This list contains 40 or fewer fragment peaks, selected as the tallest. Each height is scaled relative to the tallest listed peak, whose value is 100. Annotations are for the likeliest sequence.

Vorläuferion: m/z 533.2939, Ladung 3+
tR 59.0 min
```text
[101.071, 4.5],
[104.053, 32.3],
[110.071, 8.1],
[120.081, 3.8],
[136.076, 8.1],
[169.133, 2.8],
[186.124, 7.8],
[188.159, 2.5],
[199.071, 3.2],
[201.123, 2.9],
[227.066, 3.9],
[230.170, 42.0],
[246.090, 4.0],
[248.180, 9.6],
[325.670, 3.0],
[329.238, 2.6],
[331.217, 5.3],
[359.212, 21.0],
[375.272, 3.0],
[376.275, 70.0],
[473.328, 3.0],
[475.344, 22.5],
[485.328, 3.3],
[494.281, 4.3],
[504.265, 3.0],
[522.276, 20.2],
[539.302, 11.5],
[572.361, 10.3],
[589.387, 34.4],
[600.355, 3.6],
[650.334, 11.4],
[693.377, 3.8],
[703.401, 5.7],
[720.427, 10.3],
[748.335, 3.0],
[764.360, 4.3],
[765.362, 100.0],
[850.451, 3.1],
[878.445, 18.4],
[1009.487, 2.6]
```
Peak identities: 765.362 b4, 376.275 y1, 230.170 whole tag, 589.387 y3, 104.053 Imm-M, 475.344 y2, 359.212 b1, 522.276 b2, 878.445 b5, 650.334 b3, 720.427 y4, 572.361 y3-NH3, 136.076 Imm-Y, 703.401 y4-NH3, 331.217 a1, 101.071 Imm-Q, 494.281 a2, 246.090 int. MN, 850.451 a5, 504.265 b2-H2O, 748.335 b4-NH3, 1009.487 b6
Interpretation: [+229.1629]-EYQDLMNVK[+229.1629]
Certainty: 99%
Lower-ranked matches: none found
Formula: C65[13C]8H118N14[15N]2O21S; Matched intensity: 84%; Bond coverage: 8 of 8; Source protein: Keratin 8 (krt8, I3JRI8); Taxon: Oreochromis niloticus; Neutral mass: 1596.860 Da; Order not fixed by the main ion series: none

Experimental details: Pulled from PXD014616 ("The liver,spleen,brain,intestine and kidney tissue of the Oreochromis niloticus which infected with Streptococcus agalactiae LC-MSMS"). The sample is from Oreochromis niloticus niloticus. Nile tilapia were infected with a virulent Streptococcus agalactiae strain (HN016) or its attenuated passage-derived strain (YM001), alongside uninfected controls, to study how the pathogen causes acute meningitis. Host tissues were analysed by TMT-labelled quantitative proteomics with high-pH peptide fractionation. Recorded for this sample: fraction: 10. The proteins were cleaved with trypsin. For these measurements the instrument was Q Exactive and fragmentation was done by HCD.